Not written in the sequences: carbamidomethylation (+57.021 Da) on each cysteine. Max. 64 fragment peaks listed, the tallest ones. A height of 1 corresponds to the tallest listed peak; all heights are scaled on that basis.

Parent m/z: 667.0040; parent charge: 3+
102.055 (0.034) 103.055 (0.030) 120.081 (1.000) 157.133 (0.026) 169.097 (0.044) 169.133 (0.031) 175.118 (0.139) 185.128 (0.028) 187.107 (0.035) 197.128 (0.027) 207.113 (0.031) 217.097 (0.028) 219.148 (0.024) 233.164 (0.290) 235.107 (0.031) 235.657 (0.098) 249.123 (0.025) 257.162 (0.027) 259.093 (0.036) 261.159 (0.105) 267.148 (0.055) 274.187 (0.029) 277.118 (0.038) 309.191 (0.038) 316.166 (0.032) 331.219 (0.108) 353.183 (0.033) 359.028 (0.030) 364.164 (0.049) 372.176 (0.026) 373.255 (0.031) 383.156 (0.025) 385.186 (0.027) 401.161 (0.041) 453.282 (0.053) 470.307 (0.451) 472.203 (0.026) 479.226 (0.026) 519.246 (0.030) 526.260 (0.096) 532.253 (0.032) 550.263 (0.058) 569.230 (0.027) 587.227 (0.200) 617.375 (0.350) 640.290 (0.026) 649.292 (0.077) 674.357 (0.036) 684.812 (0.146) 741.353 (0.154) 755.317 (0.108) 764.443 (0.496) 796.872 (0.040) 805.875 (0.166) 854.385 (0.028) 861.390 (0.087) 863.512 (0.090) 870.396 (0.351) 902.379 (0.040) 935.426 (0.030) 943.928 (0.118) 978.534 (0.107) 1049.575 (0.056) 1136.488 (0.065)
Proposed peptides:
1. FSFPAPSSEADVFFPVVR (confidence 0.99)
Mods: none | Molecular formula: C96H135N21O26 | Calculated mass: 1997.9887 Da | Share of listed intensity explained: 60% | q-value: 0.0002
What each peak is: 120.081: F immonium, 764.443: y6, 470.307: y4, 617.375: y5, 587.227: internal PSSEAD, 175.118: y1, 978.534: y8, 235.657: y4^2+, 863.512: y7, 1136.488: b11, 550.263: b5, 1049.575: y9, 453.282: y4-NH3, 364.164: b3-H2O, 169.097: internal PA, 401.161: internal PSSE, 309.191: y5^2+, 102.055: E immonium, 353.183: internal PAPS, 316.166: internal FPA, 532.253: b5-H2O, 169.133: internal PV-CO, 207.113: a2, 235.107: b2, 373.255: y3, 274.187: y2, 217.097: b2-H2O, 257.162: y2-NH3, 197.128: internal PV, 472.203: internal PSSEA, 479.226: b4

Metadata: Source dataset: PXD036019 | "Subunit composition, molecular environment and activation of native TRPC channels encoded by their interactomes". The study covers Mus musculus and Rattus norvegicus. Sample conditions: material: brain plasma membrane-enriched fraction; genotype: TRPC1 knockout; treatment: affinity purification with anti-TRPC1 antibodies (1A+1B); extract: solubilised in ComplexioLyte CL-91. Proteins were proteolysed with trypsin.